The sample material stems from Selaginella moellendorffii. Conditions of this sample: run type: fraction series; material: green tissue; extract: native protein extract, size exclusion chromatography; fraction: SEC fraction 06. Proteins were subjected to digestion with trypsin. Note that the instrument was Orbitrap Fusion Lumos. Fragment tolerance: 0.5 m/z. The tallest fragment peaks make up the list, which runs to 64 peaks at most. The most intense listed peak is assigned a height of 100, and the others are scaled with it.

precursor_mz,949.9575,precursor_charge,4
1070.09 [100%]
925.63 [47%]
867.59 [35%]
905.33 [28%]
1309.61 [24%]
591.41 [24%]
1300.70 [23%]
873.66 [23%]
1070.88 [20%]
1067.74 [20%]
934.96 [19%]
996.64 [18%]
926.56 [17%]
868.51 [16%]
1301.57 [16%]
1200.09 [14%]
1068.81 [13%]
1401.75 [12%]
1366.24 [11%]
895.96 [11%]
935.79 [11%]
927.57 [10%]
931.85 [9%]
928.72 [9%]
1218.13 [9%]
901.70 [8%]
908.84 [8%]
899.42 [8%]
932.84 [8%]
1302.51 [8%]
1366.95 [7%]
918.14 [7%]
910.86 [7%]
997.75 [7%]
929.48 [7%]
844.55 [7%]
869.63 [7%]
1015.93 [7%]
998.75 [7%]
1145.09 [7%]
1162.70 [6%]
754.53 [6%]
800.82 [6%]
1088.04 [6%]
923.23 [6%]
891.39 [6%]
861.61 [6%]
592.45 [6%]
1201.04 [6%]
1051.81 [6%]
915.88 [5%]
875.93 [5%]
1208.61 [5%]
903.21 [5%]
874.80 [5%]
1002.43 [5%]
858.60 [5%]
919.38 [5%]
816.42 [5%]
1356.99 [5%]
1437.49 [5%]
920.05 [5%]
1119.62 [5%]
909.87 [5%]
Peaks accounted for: y7 (925.63), b25 2+ (1309.61), y4 (591.41), y9 (1067.74), b27 3+ (934.96), y8 (996.64), y7 iso1 (926.56), y6 (868.51), y9 iso1 (1068.81), y8 iso1 (997.75), y6 iso1 (869.63), y10-H2O (1162.70), y4 iso1 (592.45)
Top hit: SLLEEQAVIVGGSNHSHATQDLQDSIAAGNYPEW[Dioxidation]K
Chance of being right: 0.30
Alternatives: other (prob. 0.70)